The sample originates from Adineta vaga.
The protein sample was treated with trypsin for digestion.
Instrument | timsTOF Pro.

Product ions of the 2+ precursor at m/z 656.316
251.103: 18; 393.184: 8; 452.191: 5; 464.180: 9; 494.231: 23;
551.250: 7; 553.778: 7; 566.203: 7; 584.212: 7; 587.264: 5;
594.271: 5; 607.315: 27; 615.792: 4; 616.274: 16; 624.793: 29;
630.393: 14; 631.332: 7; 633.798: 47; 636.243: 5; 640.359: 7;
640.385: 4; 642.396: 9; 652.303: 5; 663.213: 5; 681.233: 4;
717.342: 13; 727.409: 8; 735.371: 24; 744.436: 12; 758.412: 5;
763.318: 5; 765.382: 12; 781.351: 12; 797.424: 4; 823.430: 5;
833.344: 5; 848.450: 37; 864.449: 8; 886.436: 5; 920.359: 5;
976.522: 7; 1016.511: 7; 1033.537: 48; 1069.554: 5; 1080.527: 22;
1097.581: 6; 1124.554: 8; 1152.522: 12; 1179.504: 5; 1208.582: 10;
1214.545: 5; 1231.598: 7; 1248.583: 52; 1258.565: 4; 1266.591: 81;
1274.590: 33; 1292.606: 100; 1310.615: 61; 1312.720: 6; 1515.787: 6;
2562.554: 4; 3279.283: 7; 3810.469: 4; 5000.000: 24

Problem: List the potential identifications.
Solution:
  DYGQLQITMDK - almost certain

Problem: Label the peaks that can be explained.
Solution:
* 1033.537 = y9
* 848.450 = y7
* 607.315 = y5
* 735.371 = y6
* 494.231 = y4
* 251.103 = a2
* 464.180 = b4
* 393.184 = y3
* 976.522 = y8
* 1016.511 = y9-17

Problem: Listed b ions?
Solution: b4.

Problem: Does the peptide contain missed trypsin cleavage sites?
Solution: Missed cleavages: none.

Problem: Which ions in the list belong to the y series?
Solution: y3, y4, y5, y6, y7, y8 and y9.